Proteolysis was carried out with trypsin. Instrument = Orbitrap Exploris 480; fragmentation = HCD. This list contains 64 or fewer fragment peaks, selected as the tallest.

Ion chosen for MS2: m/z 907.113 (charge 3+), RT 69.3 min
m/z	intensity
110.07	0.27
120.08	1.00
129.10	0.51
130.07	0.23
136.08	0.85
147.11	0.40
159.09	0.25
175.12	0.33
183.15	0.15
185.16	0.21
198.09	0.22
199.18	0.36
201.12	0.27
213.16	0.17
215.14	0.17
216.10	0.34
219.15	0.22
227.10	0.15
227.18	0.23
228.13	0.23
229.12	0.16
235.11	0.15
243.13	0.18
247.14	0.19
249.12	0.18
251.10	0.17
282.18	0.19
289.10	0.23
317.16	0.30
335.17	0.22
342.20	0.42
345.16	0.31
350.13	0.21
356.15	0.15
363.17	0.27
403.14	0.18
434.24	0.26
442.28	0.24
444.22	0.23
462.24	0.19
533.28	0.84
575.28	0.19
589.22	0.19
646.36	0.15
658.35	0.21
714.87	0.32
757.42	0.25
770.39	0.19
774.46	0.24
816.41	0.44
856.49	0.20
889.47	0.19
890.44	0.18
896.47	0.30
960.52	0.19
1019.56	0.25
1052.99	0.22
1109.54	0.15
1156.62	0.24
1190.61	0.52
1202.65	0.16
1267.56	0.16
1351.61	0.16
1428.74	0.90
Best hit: GGTFVLNC[Carbamidomethyl]QWQPEELADKLPASMK (prob. 0.90)
Modifications: carbamidomethylation on C8
Molecular formula: C120H187N31O37S2
Explained intensity: 44%
Precursor neutral mass: 2718.317 Da
Order not shown by the fragments: G1-T3, L6-Q11, P12-E13, E14-L15, A16-D17, P20-M23
Ion assignments:
120.08 → imm. F
1428.74 → y13
533.28 → y5
129.10 → y1-H2O
147.11 → y1
216.10 → b3
714.87 → y13++
345.16 → b4-H2O
363.17 → b4
434.24 → a5
159.09 → imm. W
774.46 → y7
444.22 → b5-H2O
198.09 → b3-H2O
335.17 → a4
960.52 → y9
282.18 → internal-LPA
462.24 → b5
589.22 → internal-NC[Carbamidomethyl]QW
770.39 → y14-NH3++
403.14 → internal-NC[Carbamidomethyl]Q
1202.65 → y11
356.15 → internal-PEE
646.36 → y6